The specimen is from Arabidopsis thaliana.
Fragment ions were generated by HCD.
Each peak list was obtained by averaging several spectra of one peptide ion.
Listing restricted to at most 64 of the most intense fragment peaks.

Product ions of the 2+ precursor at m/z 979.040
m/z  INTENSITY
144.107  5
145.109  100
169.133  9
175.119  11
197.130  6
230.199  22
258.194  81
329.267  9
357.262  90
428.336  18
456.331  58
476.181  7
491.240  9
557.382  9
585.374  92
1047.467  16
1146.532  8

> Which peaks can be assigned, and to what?
  145.109 whole tag
  169.133 int(VP-CO)
  175.119 y1
  197.130 int(VP)
  230.199 a1
  258.194 b1
  329.267 a2
  357.262 b2
  428.336 a3
  456.331 b3
  491.240 y4
  557.382 a4
  585.374 b4
  1047.467 y9
  1146.532 y10

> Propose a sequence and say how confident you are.
[iTRAQ4plex]-IVVELIVPVAC[Carbamidomethyl]EQGMR
Match probability: 99%
Other candidates: n/a

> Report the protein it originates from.
Elongation factor Tu, chloroplastic (TUFA, P17745), residues 441 to 456.

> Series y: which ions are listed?
y1, y4, y9 and y10.

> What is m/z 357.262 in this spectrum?
That peak, m/z 357.262, is b2: the first 2 residues (IV), charge 1+.

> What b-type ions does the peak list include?
b1, b2, b3 and b4.